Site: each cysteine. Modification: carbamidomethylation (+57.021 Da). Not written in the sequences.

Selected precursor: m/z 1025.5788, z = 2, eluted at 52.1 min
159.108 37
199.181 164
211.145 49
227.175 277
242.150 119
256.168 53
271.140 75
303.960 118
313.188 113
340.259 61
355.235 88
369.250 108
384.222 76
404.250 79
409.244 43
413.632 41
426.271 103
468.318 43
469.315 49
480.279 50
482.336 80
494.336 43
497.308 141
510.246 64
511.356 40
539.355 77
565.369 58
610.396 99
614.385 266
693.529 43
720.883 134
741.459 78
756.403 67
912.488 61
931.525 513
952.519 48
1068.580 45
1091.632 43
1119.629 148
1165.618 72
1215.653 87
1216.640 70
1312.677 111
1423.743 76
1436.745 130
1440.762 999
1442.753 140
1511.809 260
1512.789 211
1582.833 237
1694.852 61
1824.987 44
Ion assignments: y3 404.250 | y5 614.385 | y8 931.525 | y9 1068.580 | y10 1215.653 | y12 1440.762 | y12(2+) 720.883 | y13 1511.809 | y13(2+) 756.403 | y14 1582.833 | y16(2+) 912.488 | b2 227.175 | b3 340.259 | b4 468.318 | b5 539.355 | b6 610.396 | b10 1119.629 | b17(2+) 952.519 | y12-NH3 1423.743 | a2 199.181 | a5 511.356 | a10 1091.632 | internal PL 211.145 | internal LQ 242.150 | internal QAA 271.140 | internal LQA 313.188 | internal LLQ 355.235 | internal LQAA 384.222 | internal LLQA 426.271 | internal PQFH 510.246
Top candidate: LLLQAAPQFHPGYPLKEK
ID confidence: 99%
Modified residues: none
Mass error: +0.9 ppm
Bonds covered: 11 of 17
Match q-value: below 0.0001
Source protein: Titin (Ttn, A2ASS6)
Taxon: Mus musculus
Neutral mass: 2049.143 Da

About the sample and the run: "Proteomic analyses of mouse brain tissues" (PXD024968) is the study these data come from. The sample comes from Mus musculus. Proteins were subjected to digestion with trypsin. Note that the data were acquired on Q Exactive HF with HCD fragmentation.